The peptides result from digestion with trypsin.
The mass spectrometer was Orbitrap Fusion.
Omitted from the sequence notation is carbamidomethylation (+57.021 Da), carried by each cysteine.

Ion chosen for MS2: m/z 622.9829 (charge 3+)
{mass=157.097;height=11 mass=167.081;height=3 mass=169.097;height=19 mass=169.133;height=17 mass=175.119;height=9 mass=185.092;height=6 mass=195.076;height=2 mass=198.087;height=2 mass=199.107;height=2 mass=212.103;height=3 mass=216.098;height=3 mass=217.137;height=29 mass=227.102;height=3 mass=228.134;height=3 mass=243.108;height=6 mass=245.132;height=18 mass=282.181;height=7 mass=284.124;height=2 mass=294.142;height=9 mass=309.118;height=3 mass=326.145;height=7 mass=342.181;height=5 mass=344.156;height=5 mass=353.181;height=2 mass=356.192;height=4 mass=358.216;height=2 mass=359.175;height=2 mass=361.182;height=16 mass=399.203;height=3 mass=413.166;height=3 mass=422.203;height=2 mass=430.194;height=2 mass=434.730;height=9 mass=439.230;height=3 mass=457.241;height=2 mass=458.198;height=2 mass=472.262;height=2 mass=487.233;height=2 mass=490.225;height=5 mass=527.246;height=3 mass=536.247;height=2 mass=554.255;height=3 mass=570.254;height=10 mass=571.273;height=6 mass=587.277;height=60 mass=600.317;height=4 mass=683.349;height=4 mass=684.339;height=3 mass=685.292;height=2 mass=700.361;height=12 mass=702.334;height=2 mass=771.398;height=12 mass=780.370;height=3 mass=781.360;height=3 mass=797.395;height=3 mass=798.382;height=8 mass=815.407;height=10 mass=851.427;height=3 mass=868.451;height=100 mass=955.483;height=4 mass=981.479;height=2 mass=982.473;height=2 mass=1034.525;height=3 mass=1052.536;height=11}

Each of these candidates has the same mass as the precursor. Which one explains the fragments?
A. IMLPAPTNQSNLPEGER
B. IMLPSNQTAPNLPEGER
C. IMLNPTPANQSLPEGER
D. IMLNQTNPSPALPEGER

Best fit: D

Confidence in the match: 99%
Peak annotations: int(PS-CO) = 157.097, int(PS-H2O) = 167.081, int(PA) = 169.097, y1 = 175.119, int(PS) = 185.092, int(TN-H2O) = 198.087, int(PE-CO) = 199.107, int(NP) = 212.103, int(TN) = 216.098, a2 = 217.137, int(PE) = 227.102, int(LN) = 228.134, int(NQ) = 243.108, b2 = 245.132, int(PAL) = 282.181, int(PEG) = 284.124, y5++ = 294.142, y3-NH3 = 344.156, int(PSPA) = 353.181, int(LNQ) = 356.192, b3 = 358.216, int(MLN) = 359.175, y3 = 361.182, int(PEGE) = 413.166, y8++ = 434.730, int(LNQT) = 457.241, int(NQTN) = 458.198, b4 = 472.262, int(MLNQ) = 487.233, y4 = 490.225, y5-NH3 = 570.254, y5 = 587.277, b5 = 600.317, b6-H2O = 683.349, b6-NH3 = 684.339, y6 = 700.361, y7 = 771.398, b7-H2O = 797.395, b7-NH3 = 798.382, b7 = 815.407, y8-NH3 = 851.427, y8 = 868.451, y9 = 955.483, b9-H2O = 981.479, b9-NH3 = 982.473, y10-H2O = 1034.525, y10 = 1052.536